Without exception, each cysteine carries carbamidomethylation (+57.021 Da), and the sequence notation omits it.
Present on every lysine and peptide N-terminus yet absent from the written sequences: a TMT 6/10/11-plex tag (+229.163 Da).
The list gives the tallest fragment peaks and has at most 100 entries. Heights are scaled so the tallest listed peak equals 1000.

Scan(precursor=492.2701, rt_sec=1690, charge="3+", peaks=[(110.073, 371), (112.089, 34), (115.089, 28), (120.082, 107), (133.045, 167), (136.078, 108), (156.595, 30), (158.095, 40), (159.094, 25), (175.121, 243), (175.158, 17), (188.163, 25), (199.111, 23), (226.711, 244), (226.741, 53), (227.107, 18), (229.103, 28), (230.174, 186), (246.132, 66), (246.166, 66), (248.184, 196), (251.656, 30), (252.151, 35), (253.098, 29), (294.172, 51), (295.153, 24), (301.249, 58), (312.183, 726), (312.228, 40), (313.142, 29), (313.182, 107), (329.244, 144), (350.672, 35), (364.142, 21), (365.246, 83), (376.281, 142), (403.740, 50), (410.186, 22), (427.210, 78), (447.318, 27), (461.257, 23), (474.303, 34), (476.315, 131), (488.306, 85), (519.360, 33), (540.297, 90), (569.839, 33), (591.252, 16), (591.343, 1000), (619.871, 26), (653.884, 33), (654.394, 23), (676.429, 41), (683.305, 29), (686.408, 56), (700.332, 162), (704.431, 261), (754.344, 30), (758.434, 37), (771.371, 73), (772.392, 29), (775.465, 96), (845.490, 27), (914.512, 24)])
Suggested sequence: VFDLACIDHR (0.99)
Theoretical neutral mass: 1473.7601 Da
Precursor mass error: +19.2 ppm
Matched intensity: 71%
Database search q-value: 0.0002
Neutral mass: 1473.788 Da
Order not shown by the fragments: none
Peak annotations:
- y1 +R, 175.121
- y2 +H, 312.183
- y2^2+, 156.595
- y3 +D, 427.210
- y4 +I, 540.297
- y5 +C, 700.332
- y5^2+, 350.672
- y6 +A, 771.371
- b1 +V, 329.244
- b2 +F, 476.315
- b3 +D, 591.343
- b4 +L, 704.431
- b5 +A, 775.465
- y1-NH3, 158.095
- y2-H2O, 294.172
- y2-NH3, 295.153
- y3-NH3, 410.186
- y5-NH3, 683.305
- y6-NH3, 754.344
- b4-H2O, 686.408
- a1, 301.249
- a4, 676.429
- int DH, 253.098
- immonium H, 110.073
- immonium R-NH3, 112.089
- immonium F, 120.082
- immonium C(cam), 133.045
- tag ion, 230.174
- y2 13C, 313.182

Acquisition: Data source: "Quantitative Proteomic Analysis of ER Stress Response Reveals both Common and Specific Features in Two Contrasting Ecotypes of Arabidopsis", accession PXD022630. Species of origin: Arabidopsis thaliana. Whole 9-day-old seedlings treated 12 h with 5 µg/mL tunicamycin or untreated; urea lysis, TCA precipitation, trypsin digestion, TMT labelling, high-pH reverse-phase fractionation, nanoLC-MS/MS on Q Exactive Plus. Digested with trypsin. Fragmentation method: HCD.